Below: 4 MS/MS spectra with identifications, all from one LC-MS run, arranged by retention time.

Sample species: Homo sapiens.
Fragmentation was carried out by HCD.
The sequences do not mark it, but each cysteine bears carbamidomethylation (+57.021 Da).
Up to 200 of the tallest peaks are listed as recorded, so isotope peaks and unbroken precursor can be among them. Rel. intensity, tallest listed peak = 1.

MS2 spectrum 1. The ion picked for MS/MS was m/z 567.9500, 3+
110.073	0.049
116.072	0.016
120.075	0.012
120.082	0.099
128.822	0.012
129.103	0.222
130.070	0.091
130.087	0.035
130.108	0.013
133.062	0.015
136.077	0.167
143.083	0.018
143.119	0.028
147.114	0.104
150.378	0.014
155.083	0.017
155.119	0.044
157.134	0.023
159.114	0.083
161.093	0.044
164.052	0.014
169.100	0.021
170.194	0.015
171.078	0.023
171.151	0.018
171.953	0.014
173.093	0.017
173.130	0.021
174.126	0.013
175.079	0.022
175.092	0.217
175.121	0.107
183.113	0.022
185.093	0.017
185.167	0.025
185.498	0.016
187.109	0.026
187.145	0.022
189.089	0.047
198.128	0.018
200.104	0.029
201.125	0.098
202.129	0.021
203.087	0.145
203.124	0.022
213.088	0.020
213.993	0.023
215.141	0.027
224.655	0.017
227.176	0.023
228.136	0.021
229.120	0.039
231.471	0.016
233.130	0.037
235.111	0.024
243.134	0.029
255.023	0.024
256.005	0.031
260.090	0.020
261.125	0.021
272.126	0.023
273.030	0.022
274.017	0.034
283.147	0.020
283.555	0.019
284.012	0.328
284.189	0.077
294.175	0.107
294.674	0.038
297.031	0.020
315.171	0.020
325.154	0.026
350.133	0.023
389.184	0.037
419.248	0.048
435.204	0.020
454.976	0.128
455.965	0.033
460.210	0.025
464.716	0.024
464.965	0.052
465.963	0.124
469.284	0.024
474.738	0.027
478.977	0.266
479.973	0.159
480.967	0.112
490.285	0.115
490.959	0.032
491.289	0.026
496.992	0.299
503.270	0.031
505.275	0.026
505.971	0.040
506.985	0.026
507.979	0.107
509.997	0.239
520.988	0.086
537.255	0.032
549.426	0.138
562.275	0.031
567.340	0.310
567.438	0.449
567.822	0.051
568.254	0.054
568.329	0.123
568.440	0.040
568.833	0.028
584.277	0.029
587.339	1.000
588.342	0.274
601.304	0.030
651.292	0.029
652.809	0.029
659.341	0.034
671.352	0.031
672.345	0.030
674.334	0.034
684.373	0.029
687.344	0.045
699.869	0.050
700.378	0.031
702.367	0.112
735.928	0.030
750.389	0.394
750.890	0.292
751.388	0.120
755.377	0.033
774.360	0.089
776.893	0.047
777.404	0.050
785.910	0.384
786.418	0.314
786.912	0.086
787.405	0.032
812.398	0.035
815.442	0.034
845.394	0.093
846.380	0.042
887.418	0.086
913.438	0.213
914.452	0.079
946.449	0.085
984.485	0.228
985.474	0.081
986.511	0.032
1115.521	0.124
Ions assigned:
175.121: y1 +R
419.248: y3 +LM
490.285: y4 +A
587.339: y5 +P
294.175: y5 2+
702.367: y6 +D
699.869: y12 2+
750.389: y13 2+ +T
785.910: y14 2+ +A
203.087: b2 +MA
887.418: b8
1115.521: b10 +LD
777.404: y14-NH3 2+
435.204: b8-H2O 2+
755.377: b14-H2O 2+
175.092: a2
294.674: y5 2+ 13C
491.289: y4 13C
588.342: y5 13C
750.890: y13 2+ 13C
751.388: y13 2+ 13C2
786.418: y14 2+ 13C
786.912: y14 2+ 13C2
First choice: MATNRPDTLDPALMR
Estimated confidence: high, 90%
Mods: none | Theoretical neutral mass: 1700.8338 Da

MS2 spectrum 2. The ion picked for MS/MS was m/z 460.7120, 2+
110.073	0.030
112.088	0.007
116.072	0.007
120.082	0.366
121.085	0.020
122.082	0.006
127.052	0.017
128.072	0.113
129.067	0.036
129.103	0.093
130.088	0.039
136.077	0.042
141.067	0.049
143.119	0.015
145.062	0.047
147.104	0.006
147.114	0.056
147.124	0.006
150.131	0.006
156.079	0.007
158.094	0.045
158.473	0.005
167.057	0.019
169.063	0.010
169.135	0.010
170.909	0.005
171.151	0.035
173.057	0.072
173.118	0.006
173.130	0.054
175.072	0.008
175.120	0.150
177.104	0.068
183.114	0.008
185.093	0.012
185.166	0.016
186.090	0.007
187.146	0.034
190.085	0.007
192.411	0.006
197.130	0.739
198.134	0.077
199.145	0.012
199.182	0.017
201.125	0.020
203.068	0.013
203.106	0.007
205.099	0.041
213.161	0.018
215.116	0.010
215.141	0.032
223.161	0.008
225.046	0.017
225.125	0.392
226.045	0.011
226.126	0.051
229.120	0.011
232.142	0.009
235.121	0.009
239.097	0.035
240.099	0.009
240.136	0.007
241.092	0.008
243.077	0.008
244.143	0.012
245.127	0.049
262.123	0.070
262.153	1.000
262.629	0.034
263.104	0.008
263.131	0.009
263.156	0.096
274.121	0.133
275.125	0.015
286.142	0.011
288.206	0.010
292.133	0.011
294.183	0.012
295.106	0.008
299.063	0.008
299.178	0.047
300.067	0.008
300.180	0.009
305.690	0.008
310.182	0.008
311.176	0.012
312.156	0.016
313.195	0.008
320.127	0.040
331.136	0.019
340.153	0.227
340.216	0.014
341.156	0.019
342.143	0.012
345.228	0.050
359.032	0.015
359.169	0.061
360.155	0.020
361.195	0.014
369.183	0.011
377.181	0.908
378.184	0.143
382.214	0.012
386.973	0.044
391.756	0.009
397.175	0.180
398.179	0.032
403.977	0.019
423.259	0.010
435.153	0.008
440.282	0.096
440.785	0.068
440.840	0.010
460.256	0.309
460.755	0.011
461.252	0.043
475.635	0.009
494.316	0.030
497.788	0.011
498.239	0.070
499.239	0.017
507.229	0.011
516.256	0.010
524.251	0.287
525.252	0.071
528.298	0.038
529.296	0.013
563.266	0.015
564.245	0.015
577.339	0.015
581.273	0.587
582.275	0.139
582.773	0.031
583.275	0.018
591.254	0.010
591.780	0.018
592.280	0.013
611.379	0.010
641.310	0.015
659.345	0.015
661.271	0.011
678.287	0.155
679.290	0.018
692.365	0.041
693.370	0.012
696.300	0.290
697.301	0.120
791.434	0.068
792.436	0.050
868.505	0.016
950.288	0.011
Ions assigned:
175.120: y1 +R
262.153: y2 +S
377.181: y3 +D
524.251: y4 +F
262.629: y4 2+
581.273: y5 +G
696.300: y6 +D
225.125: b2 +[Gln->pyro-Glu]-QL
340.153: b3 +D
397.175: b4 +G
158.094: y1-NH3
244.143: y2-H2O
245.127: y2-NH3
359.169: y3-H2O
360.155: y3-NH3
507.229: y4-NH3
563.266: y5-H2O
564.245: y5-NH3
678.287: y6-H2O
197.130: a2
312.156: a3
369.183: a4
145.062: DG-CO internal
173.057: DG internal
175.072: DS-CO internal
177.104: GF-CO internal
201.125: LD-CO internal
203.068: DS internal
205.099: GF internal
229.120: LD internal
263.104: FD internal
286.142: LDG internal
320.127: DGF internal
435.153: DGFD internal
112.088: Imm-R-NH3
120.082: Imm-F
121.085: Imm-F 13C
198.134: a2 13C
226.126: b2 13C
263.131: y4 2+ 13C
341.156: b3 13C
378.184: y3 13C
398.179: b4 13C
525.252: y4 13C
582.275: y5 13C
583.275: y5 13C2
679.290: y6-H2O 13C
697.301: y6 13C
First choice: [Gln->pyro-Glu]-QLDGFDSR
Estimated confidence: very high, 99%
Mods: cyclisation to pyroglutamate on the N-terminus | Theoretical neutral mass: 919.4036 Da

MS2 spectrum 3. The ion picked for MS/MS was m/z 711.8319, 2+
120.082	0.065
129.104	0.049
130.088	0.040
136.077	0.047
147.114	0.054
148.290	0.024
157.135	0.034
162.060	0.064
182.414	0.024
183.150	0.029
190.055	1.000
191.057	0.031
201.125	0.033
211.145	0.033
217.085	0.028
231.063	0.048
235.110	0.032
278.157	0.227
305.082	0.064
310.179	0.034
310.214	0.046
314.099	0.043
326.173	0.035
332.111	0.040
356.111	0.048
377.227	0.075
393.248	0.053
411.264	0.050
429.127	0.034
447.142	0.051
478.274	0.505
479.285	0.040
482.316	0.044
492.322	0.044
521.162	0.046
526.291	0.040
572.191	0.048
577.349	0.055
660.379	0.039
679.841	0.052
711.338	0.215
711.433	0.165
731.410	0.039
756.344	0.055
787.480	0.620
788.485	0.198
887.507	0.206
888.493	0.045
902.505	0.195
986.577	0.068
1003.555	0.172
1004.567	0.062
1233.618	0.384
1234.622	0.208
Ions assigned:
147.114: y1 +K
278.157: y2 +M
377.227: y3 +V
478.274: y4 +T
577.349: y5 +V
787.480: y7 +PL
902.505: y8 +D
1003.555: y9 +T
1233.618: y11 +DD
190.055: b1 +[Acetyl]-M[Oxidation]
305.082: b2 +D
521.162: b4 +DT
129.104: y1-H2O
130.088: y1-NH3
356.111: b3-CH4SO
572.191: b5-CH4SO
162.060: a1
679.841: precursor-CH4SO 2+
183.150: PL-CO internal
201.125: VT internal
211.145: PL internal
217.085: DT internal
231.063: DD internal
310.214: PLV internal
326.173: DPL internal
332.111: DDT internal
411.264: PLVT internal
447.142: DDTD internal
191.057: b1 13C
788.485: y7 13C
1004.567: y9 13C
1234.622: y11 13C
First choice: [Acetyl]-M[Oxidation]DDTDPLVTVMK
Estimated confidence: very high, 99%
Mods: acetylation on the N-terminus and oxidation on M1 | Theoretical neutral mass: 1421.6418 Da

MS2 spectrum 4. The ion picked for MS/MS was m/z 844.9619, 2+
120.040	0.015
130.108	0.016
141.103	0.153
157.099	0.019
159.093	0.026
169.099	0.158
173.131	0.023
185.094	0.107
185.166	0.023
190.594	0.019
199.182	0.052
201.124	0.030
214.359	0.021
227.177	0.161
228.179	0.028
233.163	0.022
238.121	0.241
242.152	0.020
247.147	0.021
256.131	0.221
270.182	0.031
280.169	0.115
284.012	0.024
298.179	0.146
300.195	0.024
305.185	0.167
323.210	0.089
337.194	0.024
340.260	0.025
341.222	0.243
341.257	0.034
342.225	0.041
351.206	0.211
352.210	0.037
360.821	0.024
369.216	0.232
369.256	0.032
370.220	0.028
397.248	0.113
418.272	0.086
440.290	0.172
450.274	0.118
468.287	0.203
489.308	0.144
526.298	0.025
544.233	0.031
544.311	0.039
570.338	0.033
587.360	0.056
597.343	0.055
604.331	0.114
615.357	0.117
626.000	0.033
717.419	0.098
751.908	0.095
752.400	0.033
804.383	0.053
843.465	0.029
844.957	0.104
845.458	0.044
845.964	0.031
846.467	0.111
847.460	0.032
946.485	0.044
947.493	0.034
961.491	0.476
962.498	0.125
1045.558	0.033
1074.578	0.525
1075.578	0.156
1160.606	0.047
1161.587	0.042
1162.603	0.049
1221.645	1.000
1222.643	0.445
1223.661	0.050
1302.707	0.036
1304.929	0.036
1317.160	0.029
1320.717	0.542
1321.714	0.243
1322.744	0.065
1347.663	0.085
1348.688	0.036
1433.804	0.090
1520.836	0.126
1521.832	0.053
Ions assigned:
305.185: y3 +GTK
418.272: y4 +I
489.308: y5 +A
604.331: y6 +D
717.419: y7 +I
961.491: y9 +DE
1074.578: y10 +I
1221.645: y11 +F
1320.717: y12 +V
1433.804: y13 +I
1520.836: y14 +S
169.099: b2 +AP
256.131: b3 +S
369.216: b4 +I
468.287: b5 +V
615.357: b6 +F
1302.707: y12-H2O
751.908: y14-H2O 2+
238.121: b3-H2O
351.206: b4-H2O
450.274: b5-H2O
597.343: b6-H2O
141.103: a2
341.222: a4
440.290: a5
587.360: a6
157.099: PS-CO internal
173.131: SI-CO internal
185.094: PS internal
201.124: SI internal
242.152: AIG internal
247.147: VF internal
280.169: PSI-H2O internal
298.179: PSI internal
300.195: SIV internal
397.248: PSIV internal
342.225: a4 13C
352.210: b4-H2O 13C
370.220: b4 13C
962.498: y9 13C
1075.578: y10 13C
1222.643: y11 13C
1321.714: y12 13C
1521.832: y14 13C
First choice: APSIVFIDEIDAIGTK
Estimated confidence: very high, 99%
Mods: none | Theoretical neutral mass: 1687.9033 Da